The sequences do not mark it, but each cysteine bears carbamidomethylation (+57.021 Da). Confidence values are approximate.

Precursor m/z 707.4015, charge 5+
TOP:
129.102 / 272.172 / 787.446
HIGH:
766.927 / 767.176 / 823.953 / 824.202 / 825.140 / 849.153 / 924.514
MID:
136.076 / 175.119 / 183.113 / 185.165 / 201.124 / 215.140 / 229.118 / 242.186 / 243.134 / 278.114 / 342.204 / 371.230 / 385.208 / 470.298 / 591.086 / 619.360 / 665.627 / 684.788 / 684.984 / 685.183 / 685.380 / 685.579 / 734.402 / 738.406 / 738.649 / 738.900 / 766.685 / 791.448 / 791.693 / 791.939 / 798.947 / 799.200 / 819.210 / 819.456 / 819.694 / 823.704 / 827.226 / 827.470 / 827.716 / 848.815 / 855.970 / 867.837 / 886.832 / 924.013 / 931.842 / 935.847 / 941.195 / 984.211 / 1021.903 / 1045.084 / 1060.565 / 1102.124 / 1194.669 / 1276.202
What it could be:
* LKEVLEYNAIGGKYNRGLTVVVAFRELVEPR [90%]
PTMs: none; Elemental formula: C161H262N44O45; Mass error: +4.1 ppm; Explained intensity: 39%; From protein: Farnesyl pyrophosphate synthase (FDPS, P14324); Residues: 111-141; Residues whose order the peaks leave open: L1-K2, G11-E29
Marked peaks: immonium Y at 136.076, y1+ at 175.119, b2+ at 242.186, y2+ at 272.172, EVL internal at 342.204, b3+ at 371.230, b4+ at 470.298, y21+++ at 787.446, y22+++ at 825.140, y23+++ at 848.815, y23+++ iso1 at 849.153, y24+++ at 886.832, y25+++ at 941.195, y26+++ at 984.211, y27+++ at 1021.903, b9+ at 1060.565

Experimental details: Sample from Homo sapiens. Enzymatic digestion was performed using trypsin. Fragmentation = HCD.